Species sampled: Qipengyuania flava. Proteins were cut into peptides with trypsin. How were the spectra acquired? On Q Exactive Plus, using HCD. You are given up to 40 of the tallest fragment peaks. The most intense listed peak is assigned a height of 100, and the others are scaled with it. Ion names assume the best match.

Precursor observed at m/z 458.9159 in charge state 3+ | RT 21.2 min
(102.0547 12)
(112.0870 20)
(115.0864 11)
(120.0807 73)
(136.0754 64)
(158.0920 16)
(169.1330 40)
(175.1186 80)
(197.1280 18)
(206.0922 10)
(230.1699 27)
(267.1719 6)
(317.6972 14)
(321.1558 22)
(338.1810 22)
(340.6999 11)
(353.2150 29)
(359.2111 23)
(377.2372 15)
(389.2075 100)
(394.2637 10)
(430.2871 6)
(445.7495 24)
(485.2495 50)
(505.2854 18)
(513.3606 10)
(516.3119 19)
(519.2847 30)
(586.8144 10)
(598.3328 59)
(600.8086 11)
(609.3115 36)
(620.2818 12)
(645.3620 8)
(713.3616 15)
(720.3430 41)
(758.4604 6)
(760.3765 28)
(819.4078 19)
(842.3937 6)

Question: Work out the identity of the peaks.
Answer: b4 2+ = 389.21, y1 = 175.12, imm. F = 120.08, imm. Y = 136.08, y4 = 598.33, y3 = 485.25, b6 2+ = 519.28, b4-NH3 = 760.38, intact tag = 230.17, b5 2+ = 445.75, y2 = 338.18, y2-NH3 = 321.16, imm. R-NH3 = 112.09, b2-NH3 = 516.31, y1-NH3 = 158.09, b1 = 377.24, y5 = 713.36, imm. E = 102.05, b7 2+ = 600.81, y6 = 842.39, b2 2+ = 267.17

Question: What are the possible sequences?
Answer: [TMT6plex]-FREDLFYR [99%]

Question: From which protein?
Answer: Sigma-54-dependent Fis family transcriptional regulator (ntrX, A0A222EV14), residues 291 to 298; number of other genes with the same peptide: 3.

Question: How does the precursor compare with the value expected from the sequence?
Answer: Using the theoretical m/z of 458.9171, one obtains an error of -2.6 ppm.

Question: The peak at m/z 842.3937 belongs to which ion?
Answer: The ion at m/z 842.3937 is y6, corresponding to the last 6 residues (EDLFYR), charge 1+.

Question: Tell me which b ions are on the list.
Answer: b1, b2, b4, b5, b6 and b7.